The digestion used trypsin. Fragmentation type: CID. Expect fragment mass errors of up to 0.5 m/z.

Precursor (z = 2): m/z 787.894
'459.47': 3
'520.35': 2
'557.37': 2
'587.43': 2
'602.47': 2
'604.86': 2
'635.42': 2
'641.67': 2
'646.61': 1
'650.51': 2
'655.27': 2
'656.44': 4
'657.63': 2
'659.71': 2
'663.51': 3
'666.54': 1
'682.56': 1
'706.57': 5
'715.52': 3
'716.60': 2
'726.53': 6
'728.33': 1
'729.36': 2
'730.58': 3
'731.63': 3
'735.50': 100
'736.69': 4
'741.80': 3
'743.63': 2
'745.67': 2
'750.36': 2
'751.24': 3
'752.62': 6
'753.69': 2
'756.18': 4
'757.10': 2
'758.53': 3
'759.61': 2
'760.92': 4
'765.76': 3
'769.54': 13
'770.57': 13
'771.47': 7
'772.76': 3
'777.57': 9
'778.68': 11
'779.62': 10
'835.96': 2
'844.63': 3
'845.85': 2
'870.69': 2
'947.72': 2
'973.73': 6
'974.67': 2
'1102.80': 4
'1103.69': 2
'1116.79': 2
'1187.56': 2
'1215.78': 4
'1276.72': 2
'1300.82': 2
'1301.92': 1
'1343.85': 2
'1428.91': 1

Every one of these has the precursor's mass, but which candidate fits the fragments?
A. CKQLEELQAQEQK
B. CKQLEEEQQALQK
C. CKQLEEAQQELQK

Answer: B

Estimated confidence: very strong, 99%
Ions assigned: 459.47 y4, 587.43 y5, 663.51 y11-18^2, 715.52 y6, 731.63 b6, 778.68 p-18^2, 844.63 y7, 973.73 y8, 974.67 y8 M+1, 1102.80 y9, 1103.69 y9 M+1, 1215.78 y10, 1300.82 b11, 1301.92 b11 M+1